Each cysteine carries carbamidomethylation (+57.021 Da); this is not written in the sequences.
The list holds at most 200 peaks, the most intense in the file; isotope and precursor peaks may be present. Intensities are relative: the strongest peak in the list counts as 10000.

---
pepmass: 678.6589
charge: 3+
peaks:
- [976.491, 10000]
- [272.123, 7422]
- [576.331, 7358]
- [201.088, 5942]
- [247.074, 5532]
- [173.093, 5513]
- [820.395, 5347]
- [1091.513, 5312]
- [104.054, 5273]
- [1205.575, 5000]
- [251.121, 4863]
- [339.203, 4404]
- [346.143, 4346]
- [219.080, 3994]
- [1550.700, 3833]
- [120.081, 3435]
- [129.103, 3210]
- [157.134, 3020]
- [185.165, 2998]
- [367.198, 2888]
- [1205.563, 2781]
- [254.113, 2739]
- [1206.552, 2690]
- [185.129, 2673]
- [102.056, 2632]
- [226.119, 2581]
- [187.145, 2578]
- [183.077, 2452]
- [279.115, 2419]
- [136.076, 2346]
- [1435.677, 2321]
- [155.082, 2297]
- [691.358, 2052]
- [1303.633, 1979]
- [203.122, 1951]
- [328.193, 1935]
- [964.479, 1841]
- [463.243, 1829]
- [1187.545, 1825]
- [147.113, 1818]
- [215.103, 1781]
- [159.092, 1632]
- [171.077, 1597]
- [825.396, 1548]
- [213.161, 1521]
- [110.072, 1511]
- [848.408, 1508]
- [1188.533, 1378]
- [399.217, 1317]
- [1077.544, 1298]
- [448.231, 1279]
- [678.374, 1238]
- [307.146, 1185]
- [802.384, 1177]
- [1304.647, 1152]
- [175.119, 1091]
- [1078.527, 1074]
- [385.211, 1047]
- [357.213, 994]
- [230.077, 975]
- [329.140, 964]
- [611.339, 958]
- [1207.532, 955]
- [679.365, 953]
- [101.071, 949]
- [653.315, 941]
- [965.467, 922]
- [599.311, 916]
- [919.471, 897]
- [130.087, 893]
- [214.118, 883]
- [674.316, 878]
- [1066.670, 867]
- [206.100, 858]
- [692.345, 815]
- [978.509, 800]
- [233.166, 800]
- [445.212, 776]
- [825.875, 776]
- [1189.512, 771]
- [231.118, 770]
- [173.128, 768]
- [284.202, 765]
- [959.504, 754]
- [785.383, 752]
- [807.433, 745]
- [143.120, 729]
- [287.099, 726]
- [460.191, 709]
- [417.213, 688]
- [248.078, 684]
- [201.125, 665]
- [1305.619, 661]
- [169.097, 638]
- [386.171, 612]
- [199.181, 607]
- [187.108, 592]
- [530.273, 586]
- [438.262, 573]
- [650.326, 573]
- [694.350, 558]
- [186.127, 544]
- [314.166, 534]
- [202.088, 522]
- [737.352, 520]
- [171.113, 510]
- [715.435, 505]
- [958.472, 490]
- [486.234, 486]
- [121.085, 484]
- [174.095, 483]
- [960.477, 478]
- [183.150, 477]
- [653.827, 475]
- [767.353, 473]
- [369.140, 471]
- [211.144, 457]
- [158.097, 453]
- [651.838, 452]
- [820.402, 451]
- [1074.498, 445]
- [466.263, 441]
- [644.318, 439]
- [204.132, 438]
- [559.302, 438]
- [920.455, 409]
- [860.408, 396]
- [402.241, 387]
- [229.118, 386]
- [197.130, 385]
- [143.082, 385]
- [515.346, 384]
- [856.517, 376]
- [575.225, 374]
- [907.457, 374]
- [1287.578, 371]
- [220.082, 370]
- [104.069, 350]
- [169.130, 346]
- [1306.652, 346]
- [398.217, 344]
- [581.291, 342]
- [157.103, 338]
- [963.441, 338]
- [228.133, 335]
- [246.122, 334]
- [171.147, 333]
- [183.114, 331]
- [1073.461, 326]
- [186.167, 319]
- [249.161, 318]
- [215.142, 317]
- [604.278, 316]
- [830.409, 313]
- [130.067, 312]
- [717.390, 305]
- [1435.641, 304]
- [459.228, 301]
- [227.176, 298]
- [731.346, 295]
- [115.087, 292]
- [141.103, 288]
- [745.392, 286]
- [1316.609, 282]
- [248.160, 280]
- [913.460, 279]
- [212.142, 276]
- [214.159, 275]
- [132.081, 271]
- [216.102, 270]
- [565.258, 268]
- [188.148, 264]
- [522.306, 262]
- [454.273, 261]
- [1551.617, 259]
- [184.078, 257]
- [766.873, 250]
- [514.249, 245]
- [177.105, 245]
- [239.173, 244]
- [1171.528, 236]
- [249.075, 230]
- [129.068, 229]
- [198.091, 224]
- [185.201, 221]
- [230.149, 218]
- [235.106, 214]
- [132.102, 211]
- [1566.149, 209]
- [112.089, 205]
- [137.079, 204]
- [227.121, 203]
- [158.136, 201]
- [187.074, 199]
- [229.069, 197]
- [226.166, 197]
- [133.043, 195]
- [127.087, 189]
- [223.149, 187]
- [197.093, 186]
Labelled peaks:
976.491 y8
272.123 b3
576.331 y4
201.088 b2
247.074 internal DM
173.093 a2
820.395 y6
1091.513 y9
104.054 imm M
346.143 internal VDM
219.080 internal DM-CO
1550.700 y13
129.103 y1-H2O
157.134 internal AL-CO
185.165 internal LV-CO
367.198 b4-H2O
1205.563 y10
254.113 b3-H2O
185.129 internal AL
102.056 a1
183.077 b2-H2O
1435.677 y12
691.358 y5
203.122 internal MV-CO
463.243 y3
1187.545 y10-H2O
147.113 y1
215.103 internal VD
825.396 y14²⁺
213.161 internal LV
1188.533 y10-NH3
307.146 y2
802.384 y6-H2O
385.211 b4
357.213 a4
230.077 internal ND
599.311 b6
919.471 y7
130.087 y1-NH3
214.118 internal VN
445.212 internal VDMV
231.118 internal MV
287.099 internal NDG
460.191 internal DMVN
248.078 internal DM 13C
201.125 internal VE-CO
386.171 internal VNDG
187.108 internal VD-CO
958.472 y8-H2O
174.095 a2 13C
767.353 y13-NH3²⁺
1074.498 y9-NH3
466.263 b5-H2O
559.302 y4-NH3
229.118 internal VE
143.082 internal AA
220.082 internal DM-CO 13C
581.291 b6-H2O
186.167 internal LV-CO 13C
459.228 internal LVDM
115.087 internal AA-CO
112.089 imm R-NH3
158.136 internal AL-CO 13C
133.043 imm C(cam)
Sequence: EAALVDMVNDGVEDLRCK (very strong, 99%)
Modifications: only the fixed ones
Elemental formula: C83H140N24O31S2
Theoretical neutral mass: 2032.9558 Da
Precursor error: -0.4 ppm
Share of listed intensity explained: 56%
Bond coverage: 15 of 17
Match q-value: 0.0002
Neutral mass: 2032.955 Da

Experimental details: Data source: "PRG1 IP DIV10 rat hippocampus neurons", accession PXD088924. This one is from Rattus norvegicus. Sample details: material: primary hippocampal neurons, immunoprecipitate; time: 10 days in vitro. Enzyme used for proteolysis: trypsin. Spectra from Q Exactive HF-X. Multiply charged fragments may be listed at their singly charged m/z, since the data were charge-deconvoluted.